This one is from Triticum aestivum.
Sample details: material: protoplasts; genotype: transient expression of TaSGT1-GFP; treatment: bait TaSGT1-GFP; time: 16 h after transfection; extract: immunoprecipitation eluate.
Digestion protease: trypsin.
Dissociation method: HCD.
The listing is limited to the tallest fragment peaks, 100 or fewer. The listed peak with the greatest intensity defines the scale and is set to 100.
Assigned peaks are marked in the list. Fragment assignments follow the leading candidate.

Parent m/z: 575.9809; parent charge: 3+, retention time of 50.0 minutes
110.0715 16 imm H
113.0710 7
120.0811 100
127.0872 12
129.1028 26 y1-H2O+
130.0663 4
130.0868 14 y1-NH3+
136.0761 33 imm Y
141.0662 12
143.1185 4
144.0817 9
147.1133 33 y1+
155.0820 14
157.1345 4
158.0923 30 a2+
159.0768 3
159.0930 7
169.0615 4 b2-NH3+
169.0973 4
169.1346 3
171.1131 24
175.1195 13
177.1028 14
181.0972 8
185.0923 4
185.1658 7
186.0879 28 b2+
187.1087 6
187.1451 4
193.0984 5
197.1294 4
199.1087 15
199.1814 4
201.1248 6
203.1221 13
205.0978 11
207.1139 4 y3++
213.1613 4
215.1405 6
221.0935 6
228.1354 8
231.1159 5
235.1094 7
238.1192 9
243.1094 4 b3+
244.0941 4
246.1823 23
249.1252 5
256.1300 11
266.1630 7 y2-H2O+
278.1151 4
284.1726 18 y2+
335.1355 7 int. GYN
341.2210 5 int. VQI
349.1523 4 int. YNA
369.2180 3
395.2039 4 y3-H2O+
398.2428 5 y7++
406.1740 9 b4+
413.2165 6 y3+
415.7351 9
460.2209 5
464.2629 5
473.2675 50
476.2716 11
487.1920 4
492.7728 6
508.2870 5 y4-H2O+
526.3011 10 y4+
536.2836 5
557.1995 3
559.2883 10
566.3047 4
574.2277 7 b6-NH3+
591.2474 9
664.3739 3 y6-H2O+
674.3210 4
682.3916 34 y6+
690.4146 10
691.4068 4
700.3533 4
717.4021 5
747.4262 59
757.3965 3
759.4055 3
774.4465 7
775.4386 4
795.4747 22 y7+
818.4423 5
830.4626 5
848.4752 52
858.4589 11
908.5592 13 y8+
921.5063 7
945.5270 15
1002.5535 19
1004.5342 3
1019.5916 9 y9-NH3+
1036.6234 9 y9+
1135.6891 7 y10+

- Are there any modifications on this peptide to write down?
  No modification to report.

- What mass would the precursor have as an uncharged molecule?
  1724.921 Da, found by subtracting 1.00728 from the m/z and multiplying the difference by 3.

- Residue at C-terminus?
  Lysine, symbol K.

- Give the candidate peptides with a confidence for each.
  NAGYNAVQIIGVLEHK
Assignment confidence: high, 99%

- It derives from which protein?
  1,4-alpha-glucan branching enzyme (I0B8P4), residues 449 to 464; the same sequence is also encoded elsewhere (other genes: 2).

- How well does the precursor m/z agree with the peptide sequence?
  A theoretical m/z of 575.9809 puts the error at -0.1 ppm.